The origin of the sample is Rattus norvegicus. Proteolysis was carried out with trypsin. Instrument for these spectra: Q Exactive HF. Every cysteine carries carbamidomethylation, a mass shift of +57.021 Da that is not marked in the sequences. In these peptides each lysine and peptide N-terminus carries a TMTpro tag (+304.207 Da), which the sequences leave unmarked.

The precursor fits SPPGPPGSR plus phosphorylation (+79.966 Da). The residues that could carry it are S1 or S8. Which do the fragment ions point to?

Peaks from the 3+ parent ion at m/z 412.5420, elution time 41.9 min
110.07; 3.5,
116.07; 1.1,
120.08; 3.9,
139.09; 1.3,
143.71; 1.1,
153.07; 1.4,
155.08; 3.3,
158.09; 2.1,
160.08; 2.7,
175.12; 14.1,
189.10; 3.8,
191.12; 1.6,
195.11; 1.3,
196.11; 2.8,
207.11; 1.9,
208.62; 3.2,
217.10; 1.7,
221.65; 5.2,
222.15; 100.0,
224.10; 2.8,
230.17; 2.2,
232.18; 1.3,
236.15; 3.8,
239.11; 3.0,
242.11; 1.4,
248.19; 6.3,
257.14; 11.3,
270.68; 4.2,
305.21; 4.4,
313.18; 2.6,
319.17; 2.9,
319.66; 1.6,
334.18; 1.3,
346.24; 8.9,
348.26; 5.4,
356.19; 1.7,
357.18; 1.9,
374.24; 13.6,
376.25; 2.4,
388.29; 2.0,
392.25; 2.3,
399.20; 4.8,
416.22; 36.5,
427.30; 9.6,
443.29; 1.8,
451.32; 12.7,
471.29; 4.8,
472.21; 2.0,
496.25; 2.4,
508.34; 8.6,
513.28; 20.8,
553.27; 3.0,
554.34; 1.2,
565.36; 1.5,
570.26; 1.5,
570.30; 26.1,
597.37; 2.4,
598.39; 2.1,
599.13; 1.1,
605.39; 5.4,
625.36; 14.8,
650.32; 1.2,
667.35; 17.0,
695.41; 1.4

The signal assigned to y4 at 416.22, y5 at 513.28 and y6 at 570.30 is compatible with S1 and not with S8. It is on S1, making the peptide S(ph)PPGPPGSR.

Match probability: 0.99
Matched peaks:
| m/z | ion |
|---|---|
| 158.09 | y1-NH3 |
| 175.12 | y1 |
| 208.62 | y4++ |
| 224.10 | internal PGS-H2O |
| 242.11 | internal PGS |
| 257.14 | y5++ |
| 305.21 | intact tag |
| 319.17 | y3 |
| 334.18 | y7++ |
| 399.20 | y4-NH3 |
| 416.22 | y4 |
| 471.29 | b2-H3PO4 |
| 472.21 | b1 |
| 496.25 | y5-NH3 |
| 513.28 | y5 |
| 553.27 | y6-NH3 |
| 570.30 | y6 |
| 625.36 | b4-H3PO4 |
| 650.32 | y7-NH3 |
| 667.35 | y7 |